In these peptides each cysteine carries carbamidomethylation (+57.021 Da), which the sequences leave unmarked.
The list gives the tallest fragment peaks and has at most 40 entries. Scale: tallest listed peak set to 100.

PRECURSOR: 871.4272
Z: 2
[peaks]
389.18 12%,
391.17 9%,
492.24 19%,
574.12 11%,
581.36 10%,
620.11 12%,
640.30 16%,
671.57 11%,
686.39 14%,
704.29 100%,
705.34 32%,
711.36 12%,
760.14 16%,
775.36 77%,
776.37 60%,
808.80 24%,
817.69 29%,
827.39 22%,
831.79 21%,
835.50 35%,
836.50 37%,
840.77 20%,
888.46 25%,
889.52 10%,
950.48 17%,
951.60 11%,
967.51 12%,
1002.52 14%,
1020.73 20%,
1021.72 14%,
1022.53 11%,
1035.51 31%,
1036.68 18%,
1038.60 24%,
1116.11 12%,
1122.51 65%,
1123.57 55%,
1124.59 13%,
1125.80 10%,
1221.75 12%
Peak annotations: y3 +PM[Oxidation]K at 391.17; y4 +T at 492.24; y6 +PD at 704.29; y7 +A at 775.36; y8 +I at 888.46; y9 +F at 1035.51; y10 +S at 1122.51; y11 +V at 1221.75; b9 at 967.51; b10 +A at 1038.60; y6-H2O at 686.39; b9-NH3 at 950.48; y6 isotope at 705.34; y8 isotope at 889.52; b9-NH3 isotope at 951.60; y9 isotope at 1036.68; y10 isotope at 1123.57
Match: YGVNSVSFIAPDTPM[Oxidation]K
ID confidence: 99%
Modifications: oxidation on M15
Calculated mass: 1740.8393 Da
Mass error: +0.3 ppm
Bond coverage: 8 of 15
Neutral mass: 1740.840 Da

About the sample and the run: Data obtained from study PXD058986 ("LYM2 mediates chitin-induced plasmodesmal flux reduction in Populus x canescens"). Sampled organism(s): Populus tremula x Populus alba. The study asks whether poplar LYM2 paralogs and PcLYM2-2 splice variants are made as proteins and bind chitin. Leaf protein extracts of soil-grown grey poplar were enriched on chitin magnetic beads, and the pull-downs were separated by SDS-PAGE, digested in-gel and analysed by LC-MS/MS; there is no control group. Experimental condition: strain: INRA 717-1B4; material: leaf; extract: chitin bead affinity pull-down, SDS-PAGE gel slice in-gel tryptic digest. The protease used was trypsin. The instrument was LTQ Orbitrap Velos. Expect fragment mass errors of up to 0.5 m/z.